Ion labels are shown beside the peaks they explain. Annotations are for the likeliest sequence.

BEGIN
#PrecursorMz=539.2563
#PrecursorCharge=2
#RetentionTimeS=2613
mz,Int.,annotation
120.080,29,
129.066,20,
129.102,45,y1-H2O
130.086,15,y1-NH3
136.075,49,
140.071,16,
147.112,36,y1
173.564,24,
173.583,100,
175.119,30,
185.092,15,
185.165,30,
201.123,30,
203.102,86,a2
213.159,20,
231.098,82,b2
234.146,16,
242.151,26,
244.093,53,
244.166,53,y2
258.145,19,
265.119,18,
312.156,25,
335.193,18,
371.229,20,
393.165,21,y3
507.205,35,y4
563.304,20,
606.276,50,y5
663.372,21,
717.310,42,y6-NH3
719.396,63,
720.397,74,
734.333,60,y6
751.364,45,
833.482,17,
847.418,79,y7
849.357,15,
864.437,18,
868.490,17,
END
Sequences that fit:
1) TEIQVNC(+45.99)PK: firm, 99%
Modified residues: methylthio (MMTS) blocking on C7
Formula: C44H76N12O15S2
Calculated mass: 1076.4995 Da
Precursor mass error: -1.3 ppm
Backbone bonds with an ion: 7 of 8
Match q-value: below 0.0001
Species: Mus musculus
Stretches of unproven order: T1-E2
Probable co-eluting peptide: AGDLGVDLTSK (2+, m/z 538.28): b2 129.066, y2 234.146, b3 244.093, y3 335.193, y5 563.304, y7 719.396

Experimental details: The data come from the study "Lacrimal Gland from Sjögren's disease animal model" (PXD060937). The sample material stems from Mus musculus. Experimental condition: material: lacrimal gland; strain: NOR/LtJ (NOD-derived); health: Sjögren's disease model (dry eye); time: 38 weeks of age; extract: urea lysate, S-Trap tryptic digest. Enzyme used for proteolysis: trypsin. The peptide ions were fragmented by HCD; the mass spectrometer was Orbitrap Fusion ETD.